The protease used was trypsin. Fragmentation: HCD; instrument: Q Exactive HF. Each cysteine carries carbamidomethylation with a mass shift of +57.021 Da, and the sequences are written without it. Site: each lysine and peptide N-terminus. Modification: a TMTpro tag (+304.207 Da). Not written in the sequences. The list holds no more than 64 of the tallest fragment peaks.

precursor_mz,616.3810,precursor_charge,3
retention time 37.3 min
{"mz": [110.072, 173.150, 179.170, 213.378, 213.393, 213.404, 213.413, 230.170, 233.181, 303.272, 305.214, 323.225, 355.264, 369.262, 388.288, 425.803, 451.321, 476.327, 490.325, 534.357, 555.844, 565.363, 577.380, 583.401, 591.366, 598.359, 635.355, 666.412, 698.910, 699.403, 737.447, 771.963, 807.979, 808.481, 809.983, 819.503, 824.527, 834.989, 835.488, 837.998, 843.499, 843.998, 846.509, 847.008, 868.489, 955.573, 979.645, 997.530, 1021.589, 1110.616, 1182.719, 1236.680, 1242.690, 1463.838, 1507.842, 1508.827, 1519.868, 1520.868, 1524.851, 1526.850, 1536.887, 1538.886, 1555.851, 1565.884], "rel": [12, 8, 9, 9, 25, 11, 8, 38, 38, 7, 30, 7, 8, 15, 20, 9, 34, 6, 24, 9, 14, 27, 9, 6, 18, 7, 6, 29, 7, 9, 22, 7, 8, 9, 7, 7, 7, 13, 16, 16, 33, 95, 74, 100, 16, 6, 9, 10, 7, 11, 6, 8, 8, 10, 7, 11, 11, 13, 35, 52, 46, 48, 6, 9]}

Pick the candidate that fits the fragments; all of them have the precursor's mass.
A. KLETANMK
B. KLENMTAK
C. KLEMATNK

Answer: C, KLEMATNK. Match counts for b and y ions: 9 for A, 9 for B and 14 for C.

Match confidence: 99%
Marked peaks: 305.214 tag ion, 369.262 b1²⁺, 425.803 b2²⁺, 451.321 y1, 490.325 b3²⁺, 555.844 b4²⁺, 565.363 y2, 591.366 b5²⁺, 666.412 y3, 698.910 b7²⁺, 737.447 y4, 868.489 y5, 979.645 b3, 997.530 y6, 1110.616 y7